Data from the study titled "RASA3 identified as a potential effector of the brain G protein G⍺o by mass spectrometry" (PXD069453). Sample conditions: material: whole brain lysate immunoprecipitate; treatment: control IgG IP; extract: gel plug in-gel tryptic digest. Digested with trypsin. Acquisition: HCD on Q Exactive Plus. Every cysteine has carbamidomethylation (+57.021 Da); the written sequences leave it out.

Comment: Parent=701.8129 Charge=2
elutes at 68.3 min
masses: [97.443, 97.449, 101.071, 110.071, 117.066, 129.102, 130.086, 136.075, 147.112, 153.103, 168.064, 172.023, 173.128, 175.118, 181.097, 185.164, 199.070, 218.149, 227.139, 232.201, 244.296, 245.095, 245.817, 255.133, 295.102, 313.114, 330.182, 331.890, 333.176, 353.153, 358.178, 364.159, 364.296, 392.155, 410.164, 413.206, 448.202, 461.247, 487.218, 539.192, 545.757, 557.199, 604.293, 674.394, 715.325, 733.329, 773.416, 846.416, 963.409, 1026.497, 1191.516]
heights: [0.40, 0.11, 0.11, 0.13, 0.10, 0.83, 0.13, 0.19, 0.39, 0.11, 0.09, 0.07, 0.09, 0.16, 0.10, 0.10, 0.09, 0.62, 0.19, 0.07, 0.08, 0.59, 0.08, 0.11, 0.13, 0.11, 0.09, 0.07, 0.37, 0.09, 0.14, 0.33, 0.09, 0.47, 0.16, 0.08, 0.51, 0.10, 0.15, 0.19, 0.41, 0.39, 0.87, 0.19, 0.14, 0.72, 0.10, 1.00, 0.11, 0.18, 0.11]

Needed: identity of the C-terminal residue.
Lysine (K)

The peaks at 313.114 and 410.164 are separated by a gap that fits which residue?
Taking the difference yields 97.050, in agreement with proline (P), residue mass 97.053.

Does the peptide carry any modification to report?
Yes, the peptide has cyclisation to pyroglutamate on the N-terminus and oxidation on M6.

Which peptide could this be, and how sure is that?
1. [Gln->pyro-Glu]-QGGSPM[Oxidation]IEGVDDAK, confident

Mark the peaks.
846.416 (y8), 604.293 (y6), 129.102 (y1-H2O), 733.329 (y7), 218.149 (y2), 245.095 (internal PM[Oxidation]), 448.202 (y4), 392.155 (b5-H2O), 545.757 (y10++), 557.199 (b6), 147.112 (y1), 333.176 (y3), 539.192 (b6-H2O), 410.164 (b5), 487.218 (internal PM[Oxidation]IE), 358.178 (internal PM[Oxidation]I), 715.325 (y7-H2O), 130.086 (y1-NH3), 295.102 (b4-H2O), 313.114 (b4), 101.071 (immonium Q)

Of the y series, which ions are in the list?
y1, y2, y3, y4, y6, y7, y8 and y10.

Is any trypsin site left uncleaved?
None were missed.

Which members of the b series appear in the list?
b4, b5 and b6.